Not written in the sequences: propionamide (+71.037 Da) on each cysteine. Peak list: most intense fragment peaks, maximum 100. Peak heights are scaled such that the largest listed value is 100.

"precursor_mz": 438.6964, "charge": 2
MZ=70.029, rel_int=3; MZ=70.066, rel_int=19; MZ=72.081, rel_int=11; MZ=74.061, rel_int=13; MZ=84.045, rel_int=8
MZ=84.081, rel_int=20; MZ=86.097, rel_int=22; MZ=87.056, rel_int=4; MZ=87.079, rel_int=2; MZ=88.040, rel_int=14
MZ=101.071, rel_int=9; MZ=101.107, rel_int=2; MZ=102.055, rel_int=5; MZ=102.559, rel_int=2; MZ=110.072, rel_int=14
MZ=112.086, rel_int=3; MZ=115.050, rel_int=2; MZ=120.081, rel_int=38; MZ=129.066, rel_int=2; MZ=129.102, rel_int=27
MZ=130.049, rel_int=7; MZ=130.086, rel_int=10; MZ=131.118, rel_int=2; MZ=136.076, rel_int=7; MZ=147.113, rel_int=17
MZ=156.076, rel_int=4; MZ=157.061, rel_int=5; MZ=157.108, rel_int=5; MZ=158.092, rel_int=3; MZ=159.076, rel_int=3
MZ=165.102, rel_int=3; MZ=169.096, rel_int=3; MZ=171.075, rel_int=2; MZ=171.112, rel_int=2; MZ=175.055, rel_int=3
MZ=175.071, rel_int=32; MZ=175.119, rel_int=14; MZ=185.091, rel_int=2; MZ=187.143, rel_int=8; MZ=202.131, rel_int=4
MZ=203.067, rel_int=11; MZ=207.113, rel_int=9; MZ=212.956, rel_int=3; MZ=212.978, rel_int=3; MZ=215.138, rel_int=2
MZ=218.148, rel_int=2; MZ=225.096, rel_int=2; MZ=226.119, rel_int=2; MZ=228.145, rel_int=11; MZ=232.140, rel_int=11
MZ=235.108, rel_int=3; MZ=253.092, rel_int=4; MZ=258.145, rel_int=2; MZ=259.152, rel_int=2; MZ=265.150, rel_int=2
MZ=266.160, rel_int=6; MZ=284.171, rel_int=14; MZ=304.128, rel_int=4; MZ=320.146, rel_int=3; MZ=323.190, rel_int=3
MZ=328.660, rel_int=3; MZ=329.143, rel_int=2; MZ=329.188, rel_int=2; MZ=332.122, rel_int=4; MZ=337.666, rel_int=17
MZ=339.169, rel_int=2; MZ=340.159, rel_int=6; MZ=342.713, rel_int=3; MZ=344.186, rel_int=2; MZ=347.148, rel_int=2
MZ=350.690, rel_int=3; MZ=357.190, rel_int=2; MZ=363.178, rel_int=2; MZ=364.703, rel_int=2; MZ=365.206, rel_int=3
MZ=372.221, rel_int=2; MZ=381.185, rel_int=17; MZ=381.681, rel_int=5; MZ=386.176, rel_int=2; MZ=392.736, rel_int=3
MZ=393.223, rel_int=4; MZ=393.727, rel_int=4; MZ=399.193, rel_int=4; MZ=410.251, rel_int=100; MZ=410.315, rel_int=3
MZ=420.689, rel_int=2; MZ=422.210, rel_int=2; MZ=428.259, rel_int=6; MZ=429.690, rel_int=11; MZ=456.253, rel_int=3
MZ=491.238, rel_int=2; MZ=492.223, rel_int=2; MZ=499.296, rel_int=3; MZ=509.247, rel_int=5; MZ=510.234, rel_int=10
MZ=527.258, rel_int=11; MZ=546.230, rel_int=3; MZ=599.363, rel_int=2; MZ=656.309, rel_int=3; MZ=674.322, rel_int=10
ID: DSFQDHK [high, 99%]
Mods: none
Elemental formula: C37H53N11O14
Theoretical neutral mass: 875.3773 Da
Matched intensity: 43%
Bond coverage: 6 of 6
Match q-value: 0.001
Stretches of unproven order: none
Assigned peaks:
* 84.045 = Q-NH3 immonium
* 84.081 = K-NH3 immonium
* 88.040 = a(1)
* 101.071 = Q immonium
* 101.107 = K immonium
* 110.072 = H immonium
* 120.081 = F immonium
* 129.102 = y(1)-H2O
* 130.086 = y(1)-NH3
* 147.113 = y(1)
* 175.071 = a(2)
* 203.067 = b(2)
* 266.160 = y(2)-H2O
* 284.171 = y(2)
* 328.660 = y(5)-H2O^2
* 332.122 = b(3)-H2O
* 337.666 = y(5)^2
* 381.185 = y(6)^2
* 399.193 = y(3)
* 429.690 = precursor-H2O^2
* 509.247 = y(4)-H2O
* 510.234 = y(4)-NH3
* 527.258 = y(4)
* 656.309 = y(5)-H2O
* 674.322 = y(5)

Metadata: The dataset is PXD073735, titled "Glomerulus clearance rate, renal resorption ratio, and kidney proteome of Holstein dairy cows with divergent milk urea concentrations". The sample comes from Bos taurus. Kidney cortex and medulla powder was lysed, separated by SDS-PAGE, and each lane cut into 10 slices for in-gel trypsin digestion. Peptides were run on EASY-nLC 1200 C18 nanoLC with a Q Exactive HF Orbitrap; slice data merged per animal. Sample details: strain: German Holstein; material: kidney cortex and medulla; medium: total mixed ration, 15% crude protein. Enzyme used for proteolysis: trypsin. What were the spectra measured on? Q Exactive HF.